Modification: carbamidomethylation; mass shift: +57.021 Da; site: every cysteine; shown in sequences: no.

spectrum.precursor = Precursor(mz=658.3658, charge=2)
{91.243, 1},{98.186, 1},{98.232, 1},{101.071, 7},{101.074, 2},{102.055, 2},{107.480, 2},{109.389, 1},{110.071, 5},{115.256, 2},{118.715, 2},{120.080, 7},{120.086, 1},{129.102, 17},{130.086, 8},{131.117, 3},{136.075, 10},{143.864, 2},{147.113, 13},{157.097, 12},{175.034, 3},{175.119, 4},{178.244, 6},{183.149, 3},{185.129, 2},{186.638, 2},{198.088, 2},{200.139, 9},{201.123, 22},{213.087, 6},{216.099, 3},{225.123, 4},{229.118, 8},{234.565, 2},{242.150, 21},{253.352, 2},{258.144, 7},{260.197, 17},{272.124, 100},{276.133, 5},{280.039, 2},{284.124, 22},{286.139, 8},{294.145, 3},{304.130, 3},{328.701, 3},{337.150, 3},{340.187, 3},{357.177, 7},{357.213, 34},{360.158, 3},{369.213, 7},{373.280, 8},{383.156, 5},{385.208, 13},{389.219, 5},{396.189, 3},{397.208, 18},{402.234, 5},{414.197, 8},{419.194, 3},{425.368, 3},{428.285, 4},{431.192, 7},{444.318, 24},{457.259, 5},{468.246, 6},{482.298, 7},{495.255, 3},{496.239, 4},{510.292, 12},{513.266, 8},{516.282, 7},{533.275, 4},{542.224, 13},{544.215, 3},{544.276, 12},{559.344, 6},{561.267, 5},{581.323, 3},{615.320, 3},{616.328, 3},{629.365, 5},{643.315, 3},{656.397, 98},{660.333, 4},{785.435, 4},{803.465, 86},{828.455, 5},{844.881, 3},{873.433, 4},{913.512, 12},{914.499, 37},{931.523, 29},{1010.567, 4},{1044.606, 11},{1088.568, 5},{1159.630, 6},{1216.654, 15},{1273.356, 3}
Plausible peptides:
1) VGDLQFPDALLK: high
Elemental formula: C61H98N14O18; Calculated mass: 1314.7184 Da; Precursor mass error: -1.0 ppm; Neutral mass: 1314.717 Da; Order taken from the database: none
Peak annotations:
immonium Q	101.071
immonium F	120.080
a2	129.102
y1-17	130.086
y1	147.113
b2	157.097
int. AL	185.129
int. DL-28	201.123
int. PD	213.087
int. DL	229.118
int. LQ	242.150
y2	260.197
b3	272.124
int. QF	276.133
int. PDA	284.124
int. GDL	286.139
y6^2+	328.701
int. DLQ	357.177
a4	357.213
int. FPD	360.158
y3	373.280
b4	385.208
int. LQF	389.219
int. PDAL	397.208
y7^2+	402.234
int. GDLQ	414.197
int. FPDA	431.192
y4	444.318
y8-18^2+	457.259
b5-18	495.255
b5-17	496.239
int. PDALL	510.292
b5	513.266
y5	559.344
y6	656.397
b6	660.333
y7	803.465
y8-18	913.512
y8-17	914.499
y8	931.523
y9	1044.606
y10	1159.630
y11	1216.654

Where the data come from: The sample is from Prevotella intermedia ATCC 25611 = DSM 20706. Recorded for this sample: strain: ATCC 25611; medium: brain-heart infusion and tryptic soy broth with hemin, vitamin K and cysteine; time: 24 h growth. Proteins were proteolysed with trypsin. Instrument for these spectra: Orbitrap Fusion Lumos.